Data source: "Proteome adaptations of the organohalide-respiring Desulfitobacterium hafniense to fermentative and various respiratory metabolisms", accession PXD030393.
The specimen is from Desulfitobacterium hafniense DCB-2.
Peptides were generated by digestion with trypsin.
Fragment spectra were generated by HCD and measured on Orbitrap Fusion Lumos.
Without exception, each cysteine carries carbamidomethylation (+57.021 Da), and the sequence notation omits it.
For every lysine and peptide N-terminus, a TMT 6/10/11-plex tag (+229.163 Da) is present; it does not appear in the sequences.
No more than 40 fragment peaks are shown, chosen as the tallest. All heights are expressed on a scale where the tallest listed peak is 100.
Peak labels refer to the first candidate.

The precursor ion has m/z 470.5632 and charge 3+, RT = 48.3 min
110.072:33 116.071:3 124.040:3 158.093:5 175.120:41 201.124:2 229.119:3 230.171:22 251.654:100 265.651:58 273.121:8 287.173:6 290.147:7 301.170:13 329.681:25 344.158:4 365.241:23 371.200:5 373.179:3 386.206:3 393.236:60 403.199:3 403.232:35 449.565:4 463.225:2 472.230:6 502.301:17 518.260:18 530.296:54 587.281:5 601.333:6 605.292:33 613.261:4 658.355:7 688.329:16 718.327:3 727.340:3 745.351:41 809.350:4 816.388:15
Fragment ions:
Imm-H 110.072
y1-NH3 158.093
y1 175.120
DL-CO internal 201.124
DL internal 229.119
cleaved tag 230.171
b2^2+ 265.651
y2-NH3 273.121
y2 290.147
b3^2+ 301.170
b4^2+ 329.681
a1 365.241
y3-NH3 386.206
b1 393.236
b5^2+ 403.199
y3 403.232
a2 502.301
y4 518.260
b2 530.296
y5-H2O 587.281
b3 601.333
y5 605.292
b4 658.355
y6-CH4SO 688.329
y7-CH4SO 745.351
y7 809.350
y8-CH4SO 816.388
ID: YHAGM[+15.9949]SDLDR
Probability correct: 0.99
PTMs: oxidation on M5
Matched intensity: 80%
Precursor neutral mass: 1408.668 Da
Residues the ladder does not order: none